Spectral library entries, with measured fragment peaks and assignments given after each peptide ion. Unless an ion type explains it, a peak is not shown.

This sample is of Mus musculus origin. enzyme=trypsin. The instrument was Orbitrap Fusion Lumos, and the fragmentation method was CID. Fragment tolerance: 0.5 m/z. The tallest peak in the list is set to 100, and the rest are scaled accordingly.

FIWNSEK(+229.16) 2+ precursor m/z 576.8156
[
#1 233.06 13 a2
#2 261.08 12 b2
#3 376.08 50 y1
#4 377.04 8 y1 13C
#5 446.81 100 y5^2
#6 503.51 9 y6^2
#7 505.42 50 y2
#8 533.33 8 a4
#9 567.68 91 precursor-18^2
#10 592.29 33 y3
#11 593.43 10 y3 13C
#12 648.36 19 b5
#13 706.12 14 y4
#14 759.26 8 b6-18
#15 777.47 10 b6
#16 892.36 32 y5
]
Assignment confidence: very high, 99%

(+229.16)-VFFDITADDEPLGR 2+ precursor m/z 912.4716
[
#1 329.14 11 b1
#2 442.20 38 y4
#3 476.21 15 b2
#4 571.19 75 y5
#5 623.31 10 b3
#6 686.33 58 y6
#7 738.29 100 b4
#8 739.47 9 b4 13C
#9 801.29 18 y7
#10 851.20 31 b5
#11 852.30 8 b5 13C
#12 872.22 10 y8
#13 903.43 20 precursor-18^2
#14 934.14 10 b6-18
#15 952.41 11 b6
#16 973.37 20 y9
#17 1023.39 12 b7
#18 1086.22 66 y10
#19 1138.32 49 b8
#20 1201.30 15 y11
#21 1253.35 89 b9
#22 1348.29 21 y12
#23 1382.29 34 b10
#24 1495.50 42 y13
]
Assignment confidence: very high, 99%

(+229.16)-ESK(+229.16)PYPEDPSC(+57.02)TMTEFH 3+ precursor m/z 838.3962
[
#1 402.46 4 b3^2
#2 532.35 6 b5^2
#3 703.29 100 b8^2
#4 794.91 3 b10^2
#5 803.46 3 b3
#6 807.23 4 y13^2
#7 991.03 2 b13^2
#8 1041.42 3 b14^2
#9 1109.21 10 y9
]
Assignment confidence: very high, 99%

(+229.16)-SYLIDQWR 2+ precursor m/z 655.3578
[
#1 317.04 3 b1
#2 344.16 3 y2-17
#3 471.16 8 y3-18
#4 480.18 5 b2
#5 489.26 72 y3
#6 490.32 4 y3 13C
#7 593.28 10 b3
#8 604.20 8 y4
#9 646.34 26 precursor-18^2
#10 706.40 14 b4
#11 717.30 4 y5
#12 821.40 100 b5
#13 949.28 12 b6
#14 993.37 5 y7
]
Assignment confidence: very high, 99%

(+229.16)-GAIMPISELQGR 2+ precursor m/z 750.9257
[
#1 343.12 10 y3-17
#2 358.23 17 b2
#3 471.16 18 b3
#4 473.10 20 y4
#5 602.36 40 b4 or y5
#6 742.20 100 precursor-18^2
#7 812.44 10 b6
#8 899.24 45 y8
#9 1028.47 10 b8
#10 1030.49 23 y9
#11 1141.36 9 b9
#12 1143.44 10 y10
]
Assignment confidence: very high, 99%